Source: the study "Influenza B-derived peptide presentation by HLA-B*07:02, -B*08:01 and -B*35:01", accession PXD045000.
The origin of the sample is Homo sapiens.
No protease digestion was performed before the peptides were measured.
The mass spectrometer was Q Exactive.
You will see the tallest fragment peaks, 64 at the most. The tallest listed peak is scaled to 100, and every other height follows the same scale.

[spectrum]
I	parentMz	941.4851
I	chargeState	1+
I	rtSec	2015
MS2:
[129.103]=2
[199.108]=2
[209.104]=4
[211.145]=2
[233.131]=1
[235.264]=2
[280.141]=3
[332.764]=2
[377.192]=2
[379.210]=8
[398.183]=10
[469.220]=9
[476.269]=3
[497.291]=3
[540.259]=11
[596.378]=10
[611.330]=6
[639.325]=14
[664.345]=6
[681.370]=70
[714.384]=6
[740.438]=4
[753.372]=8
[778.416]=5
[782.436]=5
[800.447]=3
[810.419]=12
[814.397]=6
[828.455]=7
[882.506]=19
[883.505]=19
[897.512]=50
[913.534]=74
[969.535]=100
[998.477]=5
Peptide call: YPHAAVNGL (near certain)
Chemical formula: C43H64N12O12 | Calculated monoisotopic mass: 940.4767 Da | Mass error: +1.2 ppm | Matched intensity: 31% | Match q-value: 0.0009 | From protein: ER membrane protein complex subunit 9 (EMC9, Q9Y3B6) | Protein positions: 21-29 | Species: Homo sapiens | Observed mass: 940.478 Da
Peak assignments:
| m/z | ion |
|---|---|
| 681.370 | y7 |
| 778.416 | y8 |
| 398.183 | b3 |
| 469.220 | b4 |
| 540.259 | b5 |
| 639.325 | b6 |
| 753.372 | b7 |
| 664.345 | y7-NH3 |
| 233.131 | a2 |
| 611.330 | a6 |
| 280.141 | HAA internal |
| 377.192 | PHAA internal |
| 379.210 | HAAV internal |